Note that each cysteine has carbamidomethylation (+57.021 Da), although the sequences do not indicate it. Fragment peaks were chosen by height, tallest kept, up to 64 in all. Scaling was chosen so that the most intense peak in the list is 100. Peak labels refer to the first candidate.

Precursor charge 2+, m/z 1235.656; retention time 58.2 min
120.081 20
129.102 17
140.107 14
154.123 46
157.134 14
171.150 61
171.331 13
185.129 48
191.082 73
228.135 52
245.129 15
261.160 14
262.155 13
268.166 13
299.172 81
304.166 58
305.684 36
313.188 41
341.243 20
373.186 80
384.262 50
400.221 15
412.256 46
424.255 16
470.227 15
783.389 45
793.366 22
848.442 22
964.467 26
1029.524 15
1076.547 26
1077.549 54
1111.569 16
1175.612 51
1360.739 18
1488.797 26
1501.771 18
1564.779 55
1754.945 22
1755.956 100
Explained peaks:
m/z 129.102: a2
m/z 228.135: b3
m/z 268.166: int. PAV
m/z 299.172: b4
m/z 384.262: a5
m/z 412.256: b5
m/z 848.442: y8
m/z 1076.547: y10
m/z 1077.549: y21-H2O^2
m/z 1111.569: b12
m/z 1175.612: y11
m/z 1488.797: y14
m/z 1755.956: y17
Proposed peptides:
1. GVAALTSDPAVQ(deam)AIVLDTASDVLDK (80%)

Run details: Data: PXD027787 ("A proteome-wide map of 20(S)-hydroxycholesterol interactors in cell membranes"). Sample organism: Mus musculus. Recorded for this sample: strain: NIH3T3; material: cell lysate; extract: biotinylated 20(S)-hydroxycholesterol probe pulldown. Proteolysis was carried out with trypsin. The fragmentation method was HCD.